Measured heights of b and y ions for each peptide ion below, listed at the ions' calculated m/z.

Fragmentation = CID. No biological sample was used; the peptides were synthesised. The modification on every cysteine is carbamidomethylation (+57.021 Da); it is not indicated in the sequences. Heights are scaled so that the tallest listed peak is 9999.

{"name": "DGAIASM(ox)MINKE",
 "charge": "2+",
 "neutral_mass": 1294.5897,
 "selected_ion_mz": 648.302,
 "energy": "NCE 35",
 "peak_list": [[574.776, 9999, "b11^2"], [939.427, 8197, "y8"], [1020.449, 5200, "b10"], [868.390, 4599, "y7"], [906.406, 3701, "b9"], [244.093, 3401, "b3"], [357.177, 3401, "b4"], [793.322, 3100, "b8"], [428.214, 2800, "b5"], [503.282, 2300, "y4"], [390.198, 2199, "y3"], [276.155, 2099, "y2"], [526.759, 1800, "y9^2"], [590.789, 1800, "y11^2"], [1148.544, 1800, "b11"], [515.246, 1300, "b6"], [781.358, 1300, "y6"], [1052.511, 1200, "y9"], [634.323, 1100, "y5"], [562.278, 500, "y10^2"], [391.183, 200, "y6^2"], [470.217, 200, "y8^2"]]}

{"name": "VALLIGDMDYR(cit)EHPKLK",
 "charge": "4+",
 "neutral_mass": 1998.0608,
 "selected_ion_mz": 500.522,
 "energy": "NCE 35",
 "peak_list": [[610.326, 9999, "y15^3"], [593.814, 6098, "y9^2"], [745.359, 5898, "y12^2"], [536.301, 5097, "y8^2"], [659.335, 5000, "y10^2"], [682.413, 3601, "b7"], [801.901, 3601, "y13^2"], [534.936, 3501, "y13^3"], [397.281, 3300, "b4"], [572.631, 3100, "y14^3"], [478.234, 2300, "y11^3"], [439.892, 1999, "y10^3"], [510.365, 1999, "b5"], [634.005, 1999, "y16^3"], [284.197, 1800, "b3"], [716.848, 1600, "y11^2"], [454.769, 1200, "y7^2"], [171.113, 1100, "b2"], [485.345, 800, "y4"], [567.386, 800, "b6"], [357.870, 700, "y8^3"], [396.212, 500, "y9^3"], [537.933, 500, "b14^3"], [858.443, 500, "y14^2"], [311.705, 200, "y5^2"], [376.227, 200, "y6^2"], [928.481, 200, "b9"], [243.176, 100, "y4^2"], [813.454, 100, "b8"]]}

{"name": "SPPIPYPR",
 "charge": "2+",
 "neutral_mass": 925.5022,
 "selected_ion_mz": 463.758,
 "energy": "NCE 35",
 "peak_list": [[742.425, 9999, "y6"], [532.288, 9198, "y4"], [435.235, 5400, "y3"], [395.229, 4499, "b4"], [371.716, 4399, "y6^2"], [420.242, 3100, "y7^2"], [175.119, 2900, "y1"], [185.092, 2300, "b2"], [645.372, 1500, "y5"], [272.172, 1200, "y2"], [282.145, 1000, "b3"], [655.345, 500, "b6"], [752.398, 400, "b7"], [266.648, 300, "y4^2"], [492.282, 300, "b5"], [323.190, 200, "y5^2"]]}

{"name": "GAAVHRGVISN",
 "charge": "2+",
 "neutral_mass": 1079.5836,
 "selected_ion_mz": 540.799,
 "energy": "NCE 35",
 "peak_list": [[474.772, 9999, "b10^2"], [431.256, 8398, "b9^2"], [748.421, 5800, "b8"], [782.427, 4799, "y7"], [861.505, 3798, "b9"], [374.714, 3200, "b8^2"], [476.770, 3200, "y9^2"], [441.251, 1999, "y8^2"], [645.368, 1999, "y6"], [512.288, 1800, "y10^2"], [436.230, 1400, "b5"], [220.093, 1200, "y2"], [333.177, 1200, "y3"], [391.717, 1200, "y7^2"], [200.103, 1000, "b3"], [432.245, 1000, "y4"], [592.331, 1000, "b6"], [489.267, 800, "y5"], [299.171, 600, "b4"], [649.353, 600, "b7"], [948.537, 600, "b10"], [325.180, 400, "b7^2"], [881.495, 400, "y8"], [952.532, 400, "y9"]]}

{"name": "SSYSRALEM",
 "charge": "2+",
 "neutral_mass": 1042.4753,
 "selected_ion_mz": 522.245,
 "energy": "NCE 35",
 "peak_list": [[765.389, 9999, "b7"], [894.432, 8598, "b8"], [706.355, 7001, "y6"], [447.719, 5800, "b8^2"], [435.213, 3100, "y7^2"], [279.101, 2600, "y2"], [869.419, 2099, "y7"], [652.305, 1700, "b6"], [425.167, 1300, "b4"], [581.268, 1300, "b5"], [392.185, 1200, "y3"], [619.323, 1100, "y5"], [463.222, 1000, "y4"], [478.729, 1000, "y8^2"], [150.058, 800, "y1"], [338.135, 600, "b3"], [383.198, 500, "b7^2"], [175.071, 400, "b2"], [326.656, 400, "b6^2"], [310.165, 200, "y5^2"], [353.681, 100, "y6^2"], [956.451, 100, "y8"]]}

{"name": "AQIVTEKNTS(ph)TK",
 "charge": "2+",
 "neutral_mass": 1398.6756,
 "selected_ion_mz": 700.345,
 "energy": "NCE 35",
 "peak_list": [[642.346, 9999, "b6"], [988.435, 900, "y8"], [600.797, 700, "y10^2"], [313.187, 600, "b3"], [1087.503, 600, "y9"], [758.344, 500, "y6"], [412.255, 300, "b4"], [1200.587, 300, "y10"], [248.160, 200, "y2"], [513.303, 200, "b5"], [516.207, 200, "y4"], [544.255, 200, "y9^2"], [627.292, 200, "b11^2"], [664.826, 200, "y11^2"], [770.441, 200, "b7"], [884.484, 200, "b8"], [887.387, 200, "y7"], [985.531, 200, "b9"], [415.159, 100, "y3"]]}

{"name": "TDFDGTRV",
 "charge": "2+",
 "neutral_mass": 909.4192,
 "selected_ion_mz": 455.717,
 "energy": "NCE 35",
 "peak_list": [[694.352, 9999, "y6"], [217.082, 4599, "b2"], [547.283, 4099, "y5"], [432.257, 3401, "y4"], [397.177, 1899, "b7^2"], [347.680, 1700, "y6^2"], [364.150, 1400, "b3"], [479.177, 1100, "b4"], [274.187, 500, "y2"], [375.235, 500, "y3"], [793.348, 500, "b7"], [405.193, 300, "y7^2"], [809.379, 300, "y7"], [637.246, 200, "b6"], [536.199, 100, "b5"]]}